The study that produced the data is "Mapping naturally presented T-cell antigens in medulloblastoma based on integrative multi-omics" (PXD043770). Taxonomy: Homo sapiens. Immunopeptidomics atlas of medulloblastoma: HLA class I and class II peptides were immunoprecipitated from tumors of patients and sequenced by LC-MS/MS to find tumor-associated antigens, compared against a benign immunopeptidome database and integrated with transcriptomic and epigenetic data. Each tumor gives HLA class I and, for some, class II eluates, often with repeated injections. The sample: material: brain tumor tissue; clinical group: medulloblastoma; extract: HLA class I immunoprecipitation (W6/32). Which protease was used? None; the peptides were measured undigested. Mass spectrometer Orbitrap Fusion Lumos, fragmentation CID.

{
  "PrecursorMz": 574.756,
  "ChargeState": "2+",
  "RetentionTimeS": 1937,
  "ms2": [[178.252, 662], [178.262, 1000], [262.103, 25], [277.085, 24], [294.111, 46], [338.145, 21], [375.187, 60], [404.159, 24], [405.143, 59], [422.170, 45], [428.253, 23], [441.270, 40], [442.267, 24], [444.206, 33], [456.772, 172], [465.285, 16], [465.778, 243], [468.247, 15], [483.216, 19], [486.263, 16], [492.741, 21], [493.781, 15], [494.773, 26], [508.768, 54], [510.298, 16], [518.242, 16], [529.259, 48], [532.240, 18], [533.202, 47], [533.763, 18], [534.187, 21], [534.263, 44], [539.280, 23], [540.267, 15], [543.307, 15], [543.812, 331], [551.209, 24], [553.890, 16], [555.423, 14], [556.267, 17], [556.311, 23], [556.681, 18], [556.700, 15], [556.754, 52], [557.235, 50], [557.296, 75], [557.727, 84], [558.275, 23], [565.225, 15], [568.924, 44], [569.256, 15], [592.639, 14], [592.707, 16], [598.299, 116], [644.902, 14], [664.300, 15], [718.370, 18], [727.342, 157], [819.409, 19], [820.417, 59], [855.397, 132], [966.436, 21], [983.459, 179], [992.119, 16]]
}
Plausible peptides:
  AEHFLEQQM[+15.9949] (almost certain)
PTMs: oxidation on M9; Chemical formula: C49H73N13O17S; Cleavages seen: 6 of 8; Species: Homo sapiens
Fragment annotation: 983.459 (b8), 727.342 (b6), 855.397 (b7), 598.299 (b5), 405.143 (y3-NH3), 533.202 (y4-H2O), 294.111 (y2), 422.170 (y3), 277.085 (y2-NH3), 404.159 (y3-H2O), 551.209 (y4), 534.187 (y4-NH3), 338.145 (b3), 966.436 (b8-NH3), 664.300 (y5)